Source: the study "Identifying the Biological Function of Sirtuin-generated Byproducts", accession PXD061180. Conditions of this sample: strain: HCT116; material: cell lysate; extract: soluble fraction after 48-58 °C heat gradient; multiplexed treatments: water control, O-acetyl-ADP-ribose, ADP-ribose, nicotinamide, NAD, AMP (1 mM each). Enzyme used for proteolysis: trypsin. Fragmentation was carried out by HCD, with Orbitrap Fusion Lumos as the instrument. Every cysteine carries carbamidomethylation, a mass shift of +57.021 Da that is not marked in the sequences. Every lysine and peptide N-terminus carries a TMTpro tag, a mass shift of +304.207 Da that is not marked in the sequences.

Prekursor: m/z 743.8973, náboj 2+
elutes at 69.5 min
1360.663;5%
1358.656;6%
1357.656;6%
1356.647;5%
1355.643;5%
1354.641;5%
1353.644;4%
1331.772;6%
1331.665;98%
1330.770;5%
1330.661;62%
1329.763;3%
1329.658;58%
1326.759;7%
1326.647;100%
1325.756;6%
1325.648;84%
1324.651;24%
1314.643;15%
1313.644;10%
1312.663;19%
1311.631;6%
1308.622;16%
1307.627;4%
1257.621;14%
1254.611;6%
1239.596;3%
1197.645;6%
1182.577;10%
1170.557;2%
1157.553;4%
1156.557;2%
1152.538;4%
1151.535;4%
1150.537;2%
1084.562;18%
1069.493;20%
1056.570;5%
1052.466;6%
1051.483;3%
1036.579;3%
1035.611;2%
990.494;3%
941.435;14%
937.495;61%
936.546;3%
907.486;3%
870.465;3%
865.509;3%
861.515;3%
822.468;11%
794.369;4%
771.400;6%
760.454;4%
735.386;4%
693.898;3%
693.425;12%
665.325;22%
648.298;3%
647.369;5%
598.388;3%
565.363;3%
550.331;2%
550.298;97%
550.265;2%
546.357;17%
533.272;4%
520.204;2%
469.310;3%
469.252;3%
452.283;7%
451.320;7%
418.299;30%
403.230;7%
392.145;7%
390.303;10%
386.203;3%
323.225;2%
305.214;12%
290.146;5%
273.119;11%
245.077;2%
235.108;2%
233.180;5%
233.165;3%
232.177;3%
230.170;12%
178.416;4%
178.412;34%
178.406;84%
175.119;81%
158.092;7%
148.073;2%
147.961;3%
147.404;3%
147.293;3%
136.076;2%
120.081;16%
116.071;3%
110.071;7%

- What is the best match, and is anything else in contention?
  LQFEDFIDR - 0.99

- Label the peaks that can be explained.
  120.081 imm F | 158.092 y1-17 | 175.119 y1 | 273.119 y2-17 | 290.146 y2 | 305.214 tag ion | 386.203 y3-17 | 390.303 a1 | 392.145 int(FED) | 403.230 y3 | 418.299 b1 | 520.204 int(QFED) | 533.272 y4-17 | 546.357 b2 | 550.298 y4 | 648.298 y5-17 | 665.325 y5 | 693.425 b3 | 735.386 precursor-17(2+) | 794.369 y6 | 822.468 b4 | 937.495 b5 | 941.435 y7 | 1051.483 y8-18 | 1052.466 y8-17 | 1056.570 a6 | 1069.493 y8 | 1084.562 b6 | 1197.645 b7 | 1312.663 b8

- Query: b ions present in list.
  b1, b2, b3, b4, b5, b6, b7 and b8.

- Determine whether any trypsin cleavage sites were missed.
  It has none.

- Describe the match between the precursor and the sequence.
  Referenced to the computed m/z of 743.8967, the error is +0.8 ppm.

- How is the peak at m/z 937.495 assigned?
  m/z 937.495 represents b5, namely the first 5 residues (LQFED), charge 1+.